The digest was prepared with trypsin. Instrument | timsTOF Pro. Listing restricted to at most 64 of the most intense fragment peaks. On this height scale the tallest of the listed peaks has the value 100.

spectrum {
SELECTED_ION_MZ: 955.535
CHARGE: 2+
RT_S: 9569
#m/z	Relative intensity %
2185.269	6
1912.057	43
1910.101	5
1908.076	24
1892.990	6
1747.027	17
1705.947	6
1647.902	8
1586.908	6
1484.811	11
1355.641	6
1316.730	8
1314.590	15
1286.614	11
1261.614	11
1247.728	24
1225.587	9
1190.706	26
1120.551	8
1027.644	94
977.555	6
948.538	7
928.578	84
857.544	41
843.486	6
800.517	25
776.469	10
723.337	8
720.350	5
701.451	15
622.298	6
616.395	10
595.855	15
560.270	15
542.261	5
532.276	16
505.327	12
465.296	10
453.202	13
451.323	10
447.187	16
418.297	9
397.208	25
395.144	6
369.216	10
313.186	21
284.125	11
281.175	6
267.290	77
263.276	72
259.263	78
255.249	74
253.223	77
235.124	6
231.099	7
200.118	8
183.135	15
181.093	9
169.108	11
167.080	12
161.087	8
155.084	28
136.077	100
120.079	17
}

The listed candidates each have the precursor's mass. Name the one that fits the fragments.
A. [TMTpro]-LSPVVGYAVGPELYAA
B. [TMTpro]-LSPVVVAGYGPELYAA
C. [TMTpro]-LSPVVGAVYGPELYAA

(C)
b and y ions matched in the spectrum: 9 for A, 9 for B and 11 for C.

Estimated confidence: 0.99
Annotated peaks:
- immonium Y, 136.077
- internal-GPE, 284.125
- internal-GPEL, 397.208
- b(1), 418.297
- internal-YGPE, 447.187
- b(2), 505.327
- b(4), 701.451
- y(7), 720.350
- b(5), 800.517
- b(6), 857.544
- b(7), 928.578
- b(8), 1027.644
- b(9), 1190.706
- b(10), 1247.728
- b(13), 1586.908